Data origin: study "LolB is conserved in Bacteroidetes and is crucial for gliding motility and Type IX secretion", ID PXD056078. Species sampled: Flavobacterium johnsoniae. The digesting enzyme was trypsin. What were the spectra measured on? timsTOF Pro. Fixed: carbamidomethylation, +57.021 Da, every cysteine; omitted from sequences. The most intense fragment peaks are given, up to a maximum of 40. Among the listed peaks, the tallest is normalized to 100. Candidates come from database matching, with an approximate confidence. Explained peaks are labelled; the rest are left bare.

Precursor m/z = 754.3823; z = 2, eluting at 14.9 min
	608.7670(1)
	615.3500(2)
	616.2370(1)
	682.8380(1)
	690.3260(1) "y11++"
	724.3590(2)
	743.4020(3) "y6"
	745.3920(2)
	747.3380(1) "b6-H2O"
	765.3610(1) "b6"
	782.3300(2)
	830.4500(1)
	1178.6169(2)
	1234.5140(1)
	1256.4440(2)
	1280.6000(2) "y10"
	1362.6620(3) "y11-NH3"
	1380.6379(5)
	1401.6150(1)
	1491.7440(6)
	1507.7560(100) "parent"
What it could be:
#1 KVYENMPERVDK 90%
Mods: none
Theoretical neutral mass: 1506.7501 Da
Explained intensity: 80%
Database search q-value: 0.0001
Order not shown by the fragments: Y3-M6, P7-K12